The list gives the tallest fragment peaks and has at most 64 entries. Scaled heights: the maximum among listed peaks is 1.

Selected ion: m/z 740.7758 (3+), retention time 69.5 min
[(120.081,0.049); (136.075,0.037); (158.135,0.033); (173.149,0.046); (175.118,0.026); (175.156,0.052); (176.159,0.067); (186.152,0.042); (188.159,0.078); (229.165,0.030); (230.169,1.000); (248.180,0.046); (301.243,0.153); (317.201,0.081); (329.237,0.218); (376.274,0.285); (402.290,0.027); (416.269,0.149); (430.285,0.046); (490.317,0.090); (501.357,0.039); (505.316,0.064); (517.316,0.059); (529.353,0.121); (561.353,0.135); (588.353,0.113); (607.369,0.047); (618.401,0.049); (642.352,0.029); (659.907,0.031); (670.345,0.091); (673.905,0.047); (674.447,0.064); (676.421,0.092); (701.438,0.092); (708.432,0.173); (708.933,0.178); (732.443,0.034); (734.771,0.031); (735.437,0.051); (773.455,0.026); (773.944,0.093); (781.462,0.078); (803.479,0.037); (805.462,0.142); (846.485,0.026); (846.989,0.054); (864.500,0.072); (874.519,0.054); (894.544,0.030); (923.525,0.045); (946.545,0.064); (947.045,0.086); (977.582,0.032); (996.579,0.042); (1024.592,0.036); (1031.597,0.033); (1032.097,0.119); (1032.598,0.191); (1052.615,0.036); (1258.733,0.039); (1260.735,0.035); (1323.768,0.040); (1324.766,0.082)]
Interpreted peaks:
120.081	F immonium
230.169	cleaved tag
301.243	a1
329.237	b1
376.274	y1
416.269	b2
490.317	y2
501.357	a3
529.353	b3
561.353	y3
659.907	y8(2+)
673.905	b8(2+)
676.421	b4
708.432	y9(2+)
708.933	y9(2+) 13C
734.771	parent-H2O(3+)
773.944	b10(2+)
803.479	y5
805.462	b5
846.485	y11(2+)
874.519	y6
946.545	y13(2+)
947.045	y13(2+) 13C
Best candidate: (tmt)-VSLFEPSK(tmt)AEIANK(tmt)
Chance of being right: 99%
Modifications: a TMT 6/10/11-plex tag on the N-terminus, a TMT 6/10/11-plex tag on K8 and a TMT 6/10/11-plex tag on K14
Formula: C93[13C]12H173N20[15N]3O28
Calculated mass: 2219.3134 Da
Mass error: -3.5 ppm
Intensity explained: 59%
Bonds covered: 12 of 13
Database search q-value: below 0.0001
Measured neutral mass: 2219.306 Da

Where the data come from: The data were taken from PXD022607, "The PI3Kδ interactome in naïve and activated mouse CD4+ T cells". Biological source: Mus musculus. Proteins were subjected to digestion with trypsin. Acquisition: HCD on Q Exactive Plus.